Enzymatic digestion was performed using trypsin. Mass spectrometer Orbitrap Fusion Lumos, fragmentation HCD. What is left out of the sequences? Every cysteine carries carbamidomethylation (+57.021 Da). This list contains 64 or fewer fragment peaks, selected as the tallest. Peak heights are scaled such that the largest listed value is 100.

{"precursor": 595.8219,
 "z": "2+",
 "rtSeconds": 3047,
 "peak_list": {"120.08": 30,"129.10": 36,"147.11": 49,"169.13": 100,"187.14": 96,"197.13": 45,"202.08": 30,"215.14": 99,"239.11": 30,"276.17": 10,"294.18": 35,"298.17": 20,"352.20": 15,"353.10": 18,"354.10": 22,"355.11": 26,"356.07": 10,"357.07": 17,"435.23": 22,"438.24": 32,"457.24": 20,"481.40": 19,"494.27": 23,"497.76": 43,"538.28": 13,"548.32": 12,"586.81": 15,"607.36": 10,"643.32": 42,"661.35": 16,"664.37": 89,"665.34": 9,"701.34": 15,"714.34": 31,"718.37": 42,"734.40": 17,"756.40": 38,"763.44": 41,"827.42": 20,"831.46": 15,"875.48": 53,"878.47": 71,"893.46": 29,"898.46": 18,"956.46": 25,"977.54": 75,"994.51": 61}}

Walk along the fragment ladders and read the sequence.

Precursor neutral mass is 1189.629 Da (m/z 595.8219, charge state 2+).

y series, C-terminal residue first, counted from water plus a proton (19.018):
y1 147.11: +128.09 = K
y2 294.18: +147.07 = F
y3 457.24: +163.06 = Y
y4 643.32: +186.08 = W
y5 756.40: +113.08 = L/I
y6 893.46: +137.06 = H
y7 994.51: +101.05 = T
From the last y ion to the whole peptide (MH+): 196.13 = possibly P + V

b series, read from the N-terminus, beginning at a proton (1.007):
b2 197.13: +196.12 = possibly P + V
b3 298.17: +101.04 = T
b4 435.23: +137.06 = H
b5 548.32: +113.09 = L/I
b6 734.40: +186.08 = W
End of the b ladder to MH+ - H2O: 438.23 = an open gap

What the steps support is {196.12}THLWYFK; they leave the rest open. I and L are not distinguished.

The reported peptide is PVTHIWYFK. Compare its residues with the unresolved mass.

PV weighs 196.121, for the gap of 196.12.
The whole peptide comes to 1189.628 Da, against 1189.629 measured.

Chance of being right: 0.99
Matched peaks:
a2: 169.13
y7: 994.51
y1: 147.11
b2: 197.13
y7++: 497.76
y4: 643.32
y5: 756.40
y1-H2O: 129.10
y2: 294.18
immonium F: 120.08
y6: 893.46
b4: 435.23
y3: 457.24
b3: 298.17
b6: 734.40
int THI: 352.20
precursor-H2O++: 586.81
int THIW: 538.28
b5: 548.32
y2-H2O: 276.17